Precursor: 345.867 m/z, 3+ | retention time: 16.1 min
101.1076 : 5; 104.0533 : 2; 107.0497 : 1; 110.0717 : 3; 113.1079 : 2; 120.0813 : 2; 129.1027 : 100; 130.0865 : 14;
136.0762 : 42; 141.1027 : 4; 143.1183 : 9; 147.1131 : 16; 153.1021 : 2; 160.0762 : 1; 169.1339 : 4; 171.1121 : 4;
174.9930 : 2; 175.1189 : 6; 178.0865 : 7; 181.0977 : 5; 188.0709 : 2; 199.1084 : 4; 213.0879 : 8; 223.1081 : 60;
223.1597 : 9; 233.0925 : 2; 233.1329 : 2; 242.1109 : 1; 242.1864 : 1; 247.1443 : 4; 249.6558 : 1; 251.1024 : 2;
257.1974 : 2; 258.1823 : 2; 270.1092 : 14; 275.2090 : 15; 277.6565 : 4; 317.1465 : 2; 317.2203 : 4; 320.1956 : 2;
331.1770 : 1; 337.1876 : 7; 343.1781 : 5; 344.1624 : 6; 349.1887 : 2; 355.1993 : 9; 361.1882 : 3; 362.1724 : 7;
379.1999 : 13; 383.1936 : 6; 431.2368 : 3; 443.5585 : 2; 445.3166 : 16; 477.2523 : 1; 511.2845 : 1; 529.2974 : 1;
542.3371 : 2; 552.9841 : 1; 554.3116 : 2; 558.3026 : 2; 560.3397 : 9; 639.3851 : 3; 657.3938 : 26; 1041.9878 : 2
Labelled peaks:
m/z 147.11: y1 +K
m/z 275.21: y2 +K
m/z 445.32: y4 +GL
m/z 223.16: y4^2+
m/z 560.34: y5 +D
m/z 657.39: y6 +P
m/z 379.20: b3 +KSY
m/z 129.10: y1-H2O
m/z 130.09: y1-NH3
m/z 257.20: y2-H2O
m/z 258.18: y2-NH3
m/z 542.34: y5-H2O
m/z 639.39: y6-H2O
m/z 320.20: y6-H2O^2+
m/z 199.11: b2-NH3
m/z 361.19: b3-H2O
m/z 362.17: b3-NH3
m/z 181.10: b3-H2O^2+
m/z 101.11: a1
m/z 270.11: int PDG
m/z 383.19: int PDGL
m/z 511.28: int PDGLK
m/z 136.08: Y immonium
Suggested sequence: KSYPDGLKK, 99%
Chemical formula: C47H78N12O14; Calculated monoisotopic mass: 1034.5760 Da; Share of listed intensity explained: 63%; Observed mass: 1034.579 Da; Residues the ladder does not order: K1-Y3, G6-L7

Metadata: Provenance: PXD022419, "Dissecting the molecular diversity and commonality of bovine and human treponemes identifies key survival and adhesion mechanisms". Sample conditions: material: cell pellet. The sample was digested using trypsin. Mass spectrometer: Q Exactive.